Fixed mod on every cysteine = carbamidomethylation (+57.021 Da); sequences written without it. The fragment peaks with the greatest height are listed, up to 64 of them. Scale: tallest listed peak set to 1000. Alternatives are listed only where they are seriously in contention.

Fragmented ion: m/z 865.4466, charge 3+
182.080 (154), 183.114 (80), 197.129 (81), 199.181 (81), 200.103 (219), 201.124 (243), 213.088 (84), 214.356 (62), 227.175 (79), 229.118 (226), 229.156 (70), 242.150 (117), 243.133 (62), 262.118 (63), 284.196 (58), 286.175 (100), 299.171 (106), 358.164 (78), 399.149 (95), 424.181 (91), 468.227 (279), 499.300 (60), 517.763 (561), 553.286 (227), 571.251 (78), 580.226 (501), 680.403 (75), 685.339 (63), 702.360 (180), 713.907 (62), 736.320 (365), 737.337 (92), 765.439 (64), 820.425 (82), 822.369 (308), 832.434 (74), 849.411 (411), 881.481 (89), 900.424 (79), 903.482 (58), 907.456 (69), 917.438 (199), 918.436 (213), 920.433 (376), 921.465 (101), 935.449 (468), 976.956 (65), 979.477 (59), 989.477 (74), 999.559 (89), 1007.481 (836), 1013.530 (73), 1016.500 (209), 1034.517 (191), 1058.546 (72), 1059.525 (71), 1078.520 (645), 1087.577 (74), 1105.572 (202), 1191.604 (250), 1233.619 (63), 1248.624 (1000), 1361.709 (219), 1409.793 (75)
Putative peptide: QQTTFTDLVAQLGLASALRPDGEY (prob. 99%)
PTMs: none; Molecular formula: C114H180N30O39; Precursor error: +6.0 ppm; Bond coverage: 12 of 23; Source protein: Periostin (POSTN, Q15063); Protein positions: 380-403; Taxon: Homo sapiens; Measured neutral mass: 2593.318 Da; Stretches of unproven order: Q1-D7, A10-Q11, S16-A17, P20-E23
Ion assignments: 1248.624 [y12] | 1007.481 [y9] | 1078.520 [y10] | 580.226 [y5] | 935.449 [b8] | 849.411 [y7] | 736.320 [y6] | 822.369 [b7] | 1191.604 [y11] | 201.124 [internal DL-CO] | 229.118 [internal DL] | 1361.709 [y13] | 200.103 [internal AQ] | 918.436 [b8-H2O M+1] | 1016.500 [b9-H2O] | 917.438 [b8-H2O] | 1034.517 [b9] | 182.080 [y1] | 242.150 [internal QL] | 299.171 [internal VAQ] | 399.149 [internal PDGE] | 213.088 [internal PD] | 989.477 [y9-H2O] | 907.456 [a8] | 1233.619 [b11] | 284.196 [internal LVA]

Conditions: Origin (species): Homo sapiens. Conditions of this sample: material: lung tissue; clinical group: adjacent non-malignant lung tissue; method: nanoLC-MS/MS, Q Exactive Plus, data-dependent, label-free. Fragmentation was carried out by HCD.